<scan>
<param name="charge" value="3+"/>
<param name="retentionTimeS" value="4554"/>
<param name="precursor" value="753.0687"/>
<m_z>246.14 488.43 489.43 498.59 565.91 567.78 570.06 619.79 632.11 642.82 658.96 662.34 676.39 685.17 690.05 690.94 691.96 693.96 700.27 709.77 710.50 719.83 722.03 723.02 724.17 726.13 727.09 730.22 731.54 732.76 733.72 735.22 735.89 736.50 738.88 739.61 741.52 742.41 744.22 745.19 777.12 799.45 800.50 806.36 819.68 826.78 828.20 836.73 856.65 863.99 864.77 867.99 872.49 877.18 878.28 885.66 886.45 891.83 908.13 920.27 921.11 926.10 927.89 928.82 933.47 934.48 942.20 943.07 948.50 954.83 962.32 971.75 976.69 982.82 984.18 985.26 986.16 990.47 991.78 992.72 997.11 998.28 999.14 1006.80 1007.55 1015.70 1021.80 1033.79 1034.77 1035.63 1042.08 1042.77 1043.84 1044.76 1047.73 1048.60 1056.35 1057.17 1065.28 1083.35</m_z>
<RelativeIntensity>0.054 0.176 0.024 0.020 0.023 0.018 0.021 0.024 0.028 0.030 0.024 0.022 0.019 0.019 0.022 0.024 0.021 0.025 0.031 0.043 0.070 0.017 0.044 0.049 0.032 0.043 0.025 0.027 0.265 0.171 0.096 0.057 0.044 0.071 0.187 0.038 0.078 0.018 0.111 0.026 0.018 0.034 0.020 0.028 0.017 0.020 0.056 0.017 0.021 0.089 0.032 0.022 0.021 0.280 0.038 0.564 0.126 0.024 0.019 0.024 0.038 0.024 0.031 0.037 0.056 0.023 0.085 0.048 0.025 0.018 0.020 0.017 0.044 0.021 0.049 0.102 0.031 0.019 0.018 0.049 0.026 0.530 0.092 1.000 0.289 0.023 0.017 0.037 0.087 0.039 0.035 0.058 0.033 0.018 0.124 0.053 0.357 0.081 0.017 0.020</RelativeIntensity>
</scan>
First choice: (+43.01)-QTELQRQSLANRVSDLEVK
Estimated probability: 0.85
Competing matches: other - 0.15
Formula: C93H161N31O34; Monoisotopic mass: 2256.1822 Da; Mass error: +0.9 ppm; Stretches of unproven order: Q1-R6, Q7-L9, A10-D15
Annotated peaks: y2 (246.14); y4 (488.43); y4 isotope (489.43); y10^2+ (565.91); b6 (799.45); b6 isotope (800.50); b15^2+ (885.66); b16^2+ (942.20); b17^2+ (1006.80); y18-H2O^2+ (1034.77); b18^2+ (1056.35)

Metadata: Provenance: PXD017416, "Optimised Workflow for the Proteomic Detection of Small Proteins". Taxonomy: Bacillus subtilis subsp. subtilis str. 168. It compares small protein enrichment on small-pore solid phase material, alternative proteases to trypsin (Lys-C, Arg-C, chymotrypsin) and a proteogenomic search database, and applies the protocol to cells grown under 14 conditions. The sample: strain: 168 trp+; material: cells; extract: Lys-C digest; method: LTQ Orbitrap Elite, CID. The peptides result from digestion with trypsin. Ion dissociation was performed by CID. Fragment masses are of low resolution, good to about 0.5 m/z.